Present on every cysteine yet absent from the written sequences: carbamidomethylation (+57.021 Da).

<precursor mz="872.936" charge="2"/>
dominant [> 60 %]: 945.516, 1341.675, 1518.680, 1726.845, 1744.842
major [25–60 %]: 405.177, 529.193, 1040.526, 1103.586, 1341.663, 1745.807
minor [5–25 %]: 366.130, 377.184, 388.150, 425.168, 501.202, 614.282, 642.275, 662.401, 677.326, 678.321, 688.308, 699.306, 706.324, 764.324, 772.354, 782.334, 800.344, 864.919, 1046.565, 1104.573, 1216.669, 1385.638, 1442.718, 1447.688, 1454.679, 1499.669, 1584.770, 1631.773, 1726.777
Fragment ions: 366.130 b3 | 501.202 a4 | 529.193 b4 | 614.282 a5 | 642.275 b5 | 662.401 y6 | 699.306 b6 | 772.354 a7 | 782.334 b7-H2O | 800.344 b7 | 945.516 y9 | 1046.565 y10 | 1103.586 y11 | 1216.669 y12
Top candidate: SYDYLGTPAN(+0.98)GLVAFR
How sure: fairly confident, 85%
Lower-ranked matches: other - doubtful, 15%
Molecular formula: C80H117N19O25
Bond coverage: 6 of 15
Neutral mass: 1743.857 Da

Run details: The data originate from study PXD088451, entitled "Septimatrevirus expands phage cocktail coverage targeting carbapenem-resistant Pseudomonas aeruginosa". The sample was digested using trypsin. Acquired on timsTOF HT.